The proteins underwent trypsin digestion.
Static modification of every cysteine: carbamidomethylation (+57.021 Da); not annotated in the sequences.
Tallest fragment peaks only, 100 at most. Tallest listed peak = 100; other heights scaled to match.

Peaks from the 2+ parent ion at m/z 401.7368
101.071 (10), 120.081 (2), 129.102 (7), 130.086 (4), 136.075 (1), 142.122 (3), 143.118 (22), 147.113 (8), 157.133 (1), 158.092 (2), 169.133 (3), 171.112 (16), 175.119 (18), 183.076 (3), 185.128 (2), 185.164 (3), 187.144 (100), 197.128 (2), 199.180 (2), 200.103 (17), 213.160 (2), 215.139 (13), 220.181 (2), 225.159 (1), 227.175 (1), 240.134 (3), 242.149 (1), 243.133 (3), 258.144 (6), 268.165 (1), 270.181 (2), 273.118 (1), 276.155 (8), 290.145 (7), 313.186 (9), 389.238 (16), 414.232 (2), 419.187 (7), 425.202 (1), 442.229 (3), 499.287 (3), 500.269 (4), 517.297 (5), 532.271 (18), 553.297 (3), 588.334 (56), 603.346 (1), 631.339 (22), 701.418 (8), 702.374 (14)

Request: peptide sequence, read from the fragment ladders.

For the precursor at m/z 401.7368 in charge state 2+, the neutral mass is 801.459 Da.

With water plus a proton (19.018) as the starting point, the y ladder from the C-terminus reads:
y1 147.113: +128.095 = K
y2 276.155: +129.042 = E
y3 389.238: +113.083 = L/I
y4 517.297: +128.059 = Q
y5 588.334: +71.037 = A
y6 701.418: +113.084 = L/I
Between the last y ion and the whole peptide (MH+): 101.05 = T

b series, read from the N-terminus, starting from a proton (1.007):
b2 215.139: +214.132 = maybe L/I + T; order not shown
b4 414.232: +199.093 = maybe A + Q; order not shown
Last b ion to MH+ minus water: 370.22 = a stretch that the mass alone does not identify

TLAQLEK matches; calculated mass 801.460 Da. The steps do not tell L from I, so the letters chosen there are not shown by the ladders.

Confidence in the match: confident, 99%
Peak assignments:
101.071 → imm. Q
129.102 → y1-H2O
130.086 → y1-NH3
147.113 → y1
157.133 → LA-CO internal
185.128 → LA internal
187.144 → a2
197.128 → b2-H2O
200.103 → AQ internal
215.139 → b2
242.149 → QL internal
243.133 → LE internal
258.144 → y2-H2O
268.165 → b3-H2O
276.155 → y2
313.186 → LAQ internal
389.238 → y3
414.232 → b4
442.229 → AQLE internal
499.287 → y4-H2O
500.269 → y4-NH3
517.297 → y4
588.334 → y5
701.418 → y6